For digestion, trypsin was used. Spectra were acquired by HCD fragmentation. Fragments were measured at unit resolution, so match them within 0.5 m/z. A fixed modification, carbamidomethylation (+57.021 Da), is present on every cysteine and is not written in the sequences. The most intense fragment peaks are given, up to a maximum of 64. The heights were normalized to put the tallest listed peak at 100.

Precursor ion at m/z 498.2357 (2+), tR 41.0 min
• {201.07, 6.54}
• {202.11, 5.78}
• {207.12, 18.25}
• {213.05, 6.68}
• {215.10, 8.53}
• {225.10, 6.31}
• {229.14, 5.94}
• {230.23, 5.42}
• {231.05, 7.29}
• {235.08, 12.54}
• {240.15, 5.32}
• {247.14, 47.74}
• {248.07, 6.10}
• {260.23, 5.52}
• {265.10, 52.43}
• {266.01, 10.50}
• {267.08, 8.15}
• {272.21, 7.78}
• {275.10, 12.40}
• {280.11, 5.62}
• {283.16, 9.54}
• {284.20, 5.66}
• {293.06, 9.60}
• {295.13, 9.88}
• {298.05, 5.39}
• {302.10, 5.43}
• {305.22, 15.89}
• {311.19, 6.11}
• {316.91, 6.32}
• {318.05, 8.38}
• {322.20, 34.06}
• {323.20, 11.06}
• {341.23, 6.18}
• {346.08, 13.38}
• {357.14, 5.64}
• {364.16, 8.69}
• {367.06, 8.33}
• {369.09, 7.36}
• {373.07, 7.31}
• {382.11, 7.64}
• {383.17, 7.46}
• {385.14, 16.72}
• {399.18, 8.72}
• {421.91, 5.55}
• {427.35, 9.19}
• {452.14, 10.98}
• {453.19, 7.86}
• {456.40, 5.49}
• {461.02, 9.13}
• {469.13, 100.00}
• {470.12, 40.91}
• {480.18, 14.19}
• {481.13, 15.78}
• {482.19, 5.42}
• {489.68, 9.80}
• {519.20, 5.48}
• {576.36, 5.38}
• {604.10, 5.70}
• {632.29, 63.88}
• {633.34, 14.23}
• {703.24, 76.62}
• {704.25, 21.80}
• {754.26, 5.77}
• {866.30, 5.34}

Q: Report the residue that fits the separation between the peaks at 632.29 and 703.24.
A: A gap of 70.95 fits alanine (A), residue mass 71.04.

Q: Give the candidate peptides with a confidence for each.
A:
1. EYAYFFR, 0.99

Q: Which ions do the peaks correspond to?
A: 265.10 is a2, 275.10 is b2-H2O, 293.06 is b2, 322.20 is y2, 346.08 is b3-H2O, 364.16 is b3, 452.14 is y3-NH3, 469.13 is y3, 470.12 is y3 isotope, 632.29 is y4, 633.34 is y4 isotope, 703.24 is y5, 704.25 is y5 isotope, 866.30 is y6

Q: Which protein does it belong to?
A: Stress response protein YkoL (ykoL, O34763), residues 42 to 48.

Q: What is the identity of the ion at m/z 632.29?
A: The ion at m/z 632.29 is y4, corresponding to the last 4 residues (YFFR), charge 1+.

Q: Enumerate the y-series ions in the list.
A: y2, y3, y4, y5 and y6.